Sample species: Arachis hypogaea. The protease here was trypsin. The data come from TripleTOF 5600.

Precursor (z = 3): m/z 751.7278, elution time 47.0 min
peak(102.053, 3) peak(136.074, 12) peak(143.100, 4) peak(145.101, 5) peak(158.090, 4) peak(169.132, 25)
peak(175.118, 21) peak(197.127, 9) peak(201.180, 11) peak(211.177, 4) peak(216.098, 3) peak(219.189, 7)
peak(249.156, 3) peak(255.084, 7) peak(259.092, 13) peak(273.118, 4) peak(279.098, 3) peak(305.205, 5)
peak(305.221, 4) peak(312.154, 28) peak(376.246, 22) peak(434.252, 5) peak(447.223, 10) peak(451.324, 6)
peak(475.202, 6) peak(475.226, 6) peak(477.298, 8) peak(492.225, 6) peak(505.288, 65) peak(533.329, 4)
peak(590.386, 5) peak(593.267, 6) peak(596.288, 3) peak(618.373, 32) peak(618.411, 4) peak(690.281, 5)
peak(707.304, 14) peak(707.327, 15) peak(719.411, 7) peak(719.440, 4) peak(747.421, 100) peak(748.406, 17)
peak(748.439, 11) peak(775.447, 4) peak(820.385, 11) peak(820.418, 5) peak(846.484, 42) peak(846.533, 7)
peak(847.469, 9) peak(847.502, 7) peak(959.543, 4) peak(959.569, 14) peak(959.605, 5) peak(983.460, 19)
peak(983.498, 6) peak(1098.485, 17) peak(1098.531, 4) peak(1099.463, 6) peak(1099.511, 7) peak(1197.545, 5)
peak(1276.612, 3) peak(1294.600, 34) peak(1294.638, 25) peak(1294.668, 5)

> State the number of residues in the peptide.
A total of 17 residues.

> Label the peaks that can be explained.
y1 175.118
y4 492.225
y5 593.267
y6 707.304
y7 820.385
y8 983.460
y9 1098.485
y10 1197.545
y11 1294.600
b1 376.246
b2 505.288
b3 618.373
b4 747.421
b5 846.484
b6 959.569
y1-NH3 158.090
y2-NH3 273.118
y4-NH3 475.202
y6-NH3 690.281
y11-H2O 1276.612
a2 477.298
a3 590.386
int PV-CO 169.132
int PV 197.127
int NT 216.098
int DY 279.098
int PVD 312.154
imm(E) 102.053
imm(Y) 136.074

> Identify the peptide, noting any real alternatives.
  [+304.2054]-AEIEVIPVDYINTAMDR - confident

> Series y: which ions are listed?
y1, y4, y5, y6, y7, y8, y9, y10 and y11.

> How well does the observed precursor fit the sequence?
The deviation from the calculated m/z of 751.7295 is -2.2 ppm.

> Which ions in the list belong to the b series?
b1, b2, b3, b4, b5 and b6.